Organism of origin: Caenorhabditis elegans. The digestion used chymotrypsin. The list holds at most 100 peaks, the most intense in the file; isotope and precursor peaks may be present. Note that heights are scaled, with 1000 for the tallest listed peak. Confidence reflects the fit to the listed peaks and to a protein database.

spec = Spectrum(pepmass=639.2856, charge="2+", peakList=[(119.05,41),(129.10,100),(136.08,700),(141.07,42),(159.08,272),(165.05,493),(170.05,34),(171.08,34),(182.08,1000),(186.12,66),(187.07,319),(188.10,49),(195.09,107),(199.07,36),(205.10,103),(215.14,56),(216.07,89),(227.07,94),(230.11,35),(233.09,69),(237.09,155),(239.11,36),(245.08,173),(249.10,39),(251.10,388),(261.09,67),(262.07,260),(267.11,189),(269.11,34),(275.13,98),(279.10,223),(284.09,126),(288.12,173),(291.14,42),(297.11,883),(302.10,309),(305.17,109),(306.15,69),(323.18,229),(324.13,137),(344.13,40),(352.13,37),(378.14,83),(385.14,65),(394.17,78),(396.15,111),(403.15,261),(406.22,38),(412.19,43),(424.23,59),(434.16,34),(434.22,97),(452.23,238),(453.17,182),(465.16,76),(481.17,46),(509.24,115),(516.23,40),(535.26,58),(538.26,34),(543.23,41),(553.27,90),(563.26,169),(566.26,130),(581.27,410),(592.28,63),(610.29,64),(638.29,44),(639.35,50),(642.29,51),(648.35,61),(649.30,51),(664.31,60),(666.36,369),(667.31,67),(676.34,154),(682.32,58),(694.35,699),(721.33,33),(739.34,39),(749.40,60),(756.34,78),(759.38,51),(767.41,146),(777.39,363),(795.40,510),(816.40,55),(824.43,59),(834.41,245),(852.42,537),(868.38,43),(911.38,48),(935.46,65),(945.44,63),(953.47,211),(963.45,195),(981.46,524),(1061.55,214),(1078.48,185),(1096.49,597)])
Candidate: KGHEELTGEDY (99%)
Modified residues: none | Molecular formula: C54H80N14O22 | Precursor error: -0.4 ppm | Bond coverage: 9 of 10 | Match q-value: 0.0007 | Protein: Large ribosomal subunit protein uL18 (rpl-5, P49405) | Protein positions: 120-130 | Taxon: Caenorhabditis elegans | Stretches of unproven order: K1-G2
Peak identities: 136.08 is immonium Y, 182.08 is y1, 186.12 is b2, 187.07 is int. GE, 195.09 is int. GH, 215.14 is int. LT, 227.07 is int. ED-H2O, 239.11 is int. HE-CO, 245.08 is int. ED, 249.10 is int. HE-H2O, 267.11 is int. HE, 279.10 is y2-H2O, 284.09 is int. GED-H2O, 288.12 is int. TGE, 291.14 is b5²⁺, 297.11 is y2, 302.10 is int. GED, 305.17 is b3-H2O, 323.18 is b3, 324.13 is int. GHE, 378.14 is int. HEE-H2O, 396.15 is int. HEE, 403.15 is int. TGED, 424.23 is a4, 434.22 is b4-H2O, 452.23 is b4, 453.17 is int. GHEE, 465.16 is y4-H2O, 509.24 is int. HEEL, 553.27 is a5, 563.26 is b5-H2O, 581.27 is b5, 666.36 is a6, 676.34 is b6-H2O, 694.35 is b6, 767.41 is a7, 777.39 is b7-H2O, 795.40 is b7, 824.43 is a8, 834.41 is b8-H2O, 852.42 is b8, 953.47 is a9, 963.45 is b9-H2O, 981.46 is b9, 1078.48 is b10-H2O, 1096.49 is b10